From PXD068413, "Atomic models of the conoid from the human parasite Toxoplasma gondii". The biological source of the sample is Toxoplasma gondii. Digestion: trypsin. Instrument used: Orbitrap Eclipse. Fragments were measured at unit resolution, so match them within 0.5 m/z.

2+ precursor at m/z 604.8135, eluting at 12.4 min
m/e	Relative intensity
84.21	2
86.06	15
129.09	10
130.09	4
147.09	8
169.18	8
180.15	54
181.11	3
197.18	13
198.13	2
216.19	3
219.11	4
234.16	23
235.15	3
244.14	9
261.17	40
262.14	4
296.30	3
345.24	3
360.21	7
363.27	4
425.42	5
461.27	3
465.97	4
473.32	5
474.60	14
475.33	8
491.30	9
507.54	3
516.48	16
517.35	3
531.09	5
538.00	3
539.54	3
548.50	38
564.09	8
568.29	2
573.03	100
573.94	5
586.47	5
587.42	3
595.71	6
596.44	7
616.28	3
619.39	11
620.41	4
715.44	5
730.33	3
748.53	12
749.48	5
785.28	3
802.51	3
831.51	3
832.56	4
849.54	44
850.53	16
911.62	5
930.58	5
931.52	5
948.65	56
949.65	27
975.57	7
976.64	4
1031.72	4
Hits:
1. LM[Oxidation]VTEKQESK (0.99)
Formula: C50H89N13O19S
Precursor error: +0.5 ppm
Intensity explained: 53%
Bond coverage: 9 of 9
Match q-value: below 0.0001
Neutral mass: 1207.612 Da
Stretches of unproven order: none
Peak assignments: y8 = 948.65; y7 = 849.54; b2 = 261.17; y9++ = 548.50; y8 isotope = 949.65; y2 = 234.16; y7 isotope = 850.53; y8++ = 474.60; y6 = 748.53; y5 = 619.39; y1-H2O = 129.09; b2-NH3 = 244.14; y4 = 491.30; y1 = 147.09; b3 = 360.21; b8 = 975.57; y8-H2O = 930.58; y4-H2O = 473.32; y6 isotope = 749.48; y3 = 363.27; y5 isotope = 620.41; b8 isotope = 976.64; y7-H2O = 831.51; y3-H2O = 345.24; b4 = 461.27; y2-H2O = 216.19; y6-H2O = 730.33